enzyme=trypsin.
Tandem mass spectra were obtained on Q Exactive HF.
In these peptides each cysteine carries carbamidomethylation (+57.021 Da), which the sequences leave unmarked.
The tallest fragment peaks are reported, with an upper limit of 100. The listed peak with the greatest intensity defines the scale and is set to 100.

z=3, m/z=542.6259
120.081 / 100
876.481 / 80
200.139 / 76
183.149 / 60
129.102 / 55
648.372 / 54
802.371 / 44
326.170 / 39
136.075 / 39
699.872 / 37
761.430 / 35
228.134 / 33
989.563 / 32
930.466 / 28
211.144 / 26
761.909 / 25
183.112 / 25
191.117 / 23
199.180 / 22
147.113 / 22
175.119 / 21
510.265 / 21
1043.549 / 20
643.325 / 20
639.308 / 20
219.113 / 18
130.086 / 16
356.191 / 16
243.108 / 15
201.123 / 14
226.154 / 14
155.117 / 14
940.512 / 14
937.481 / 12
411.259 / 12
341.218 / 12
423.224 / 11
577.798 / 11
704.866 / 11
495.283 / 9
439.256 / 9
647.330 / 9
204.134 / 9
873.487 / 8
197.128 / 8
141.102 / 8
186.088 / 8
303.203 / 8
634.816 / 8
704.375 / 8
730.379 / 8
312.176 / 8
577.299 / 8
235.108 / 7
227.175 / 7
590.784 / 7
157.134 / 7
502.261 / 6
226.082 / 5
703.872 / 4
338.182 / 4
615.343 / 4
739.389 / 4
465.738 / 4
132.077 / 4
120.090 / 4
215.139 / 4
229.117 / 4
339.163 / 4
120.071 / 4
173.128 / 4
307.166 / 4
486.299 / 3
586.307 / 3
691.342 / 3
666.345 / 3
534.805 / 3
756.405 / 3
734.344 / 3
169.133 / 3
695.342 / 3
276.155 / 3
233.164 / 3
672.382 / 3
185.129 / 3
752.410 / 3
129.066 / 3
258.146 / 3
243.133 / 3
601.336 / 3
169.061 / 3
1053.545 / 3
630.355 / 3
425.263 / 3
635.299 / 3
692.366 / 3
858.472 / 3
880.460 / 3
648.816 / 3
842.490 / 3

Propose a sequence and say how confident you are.
NLLNQLKYETAYR
Certainty: 0.99

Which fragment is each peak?
200.139 (a2), 802.371 (y6), 136.075 (Y immonium), 699.872 (y11^2), 228.134 (b2), 930.466 (y7), 175.119 (y1), 510.265 (y4), 1043.549 (y8), 643.325 (y10^2), 639.308 (y5), 356.191 (internal LNQ), 341.218 (b3), 577.798 (y9-NH3^2), 634.816 (y10-NH3^2), 577.299 (y9-H2O^2), 338.182 (y2), 465.738 (y7^2), 586.307 (y9^2), 756.405 (y12^2)